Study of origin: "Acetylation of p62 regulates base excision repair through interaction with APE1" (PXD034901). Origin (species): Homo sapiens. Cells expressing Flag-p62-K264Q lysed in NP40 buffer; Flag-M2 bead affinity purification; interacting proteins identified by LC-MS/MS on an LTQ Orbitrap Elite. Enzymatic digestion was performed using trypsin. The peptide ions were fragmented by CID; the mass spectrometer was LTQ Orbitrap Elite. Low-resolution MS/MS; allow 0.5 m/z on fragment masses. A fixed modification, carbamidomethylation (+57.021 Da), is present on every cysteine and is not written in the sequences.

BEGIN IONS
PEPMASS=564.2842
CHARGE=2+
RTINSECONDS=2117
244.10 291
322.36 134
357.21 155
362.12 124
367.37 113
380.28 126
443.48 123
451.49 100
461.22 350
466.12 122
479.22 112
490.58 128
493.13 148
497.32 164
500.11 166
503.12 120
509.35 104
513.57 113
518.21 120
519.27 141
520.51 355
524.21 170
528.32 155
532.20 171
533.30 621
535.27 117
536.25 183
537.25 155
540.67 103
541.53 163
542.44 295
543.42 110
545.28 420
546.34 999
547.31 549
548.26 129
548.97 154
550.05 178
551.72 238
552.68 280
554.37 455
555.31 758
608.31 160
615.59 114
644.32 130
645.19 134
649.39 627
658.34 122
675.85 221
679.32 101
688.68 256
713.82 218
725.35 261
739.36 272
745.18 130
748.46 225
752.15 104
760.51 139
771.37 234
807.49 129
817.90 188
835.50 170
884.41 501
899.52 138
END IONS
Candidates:
1. [Formyl]-TYSVEYLPK [fairly high, 85%]
Chemical formula: C53H78N10O17
Monoisotopic mass: 1126.5546 Da
Explained intensity: 29%
Bond coverage: 6 of 8
Protein's organism: Homo sapiens
Observed mass: 1126.554 Da
Order not shown by the fragments: T1-Y2, P8-K9
What each peak is:
- y2, 244.10
- y3, 357.21
- b3-H2O, 362.12
- b3, 380.28
- b4-H2O, 461.22
- b4, 479.22
- y4, 520.51
- p-H2O(2+), 555.31
- b5, 608.31
- y5, 649.39
- y6, 748.46
- b6, 771.37
- y7, 835.50
- b7, 884.41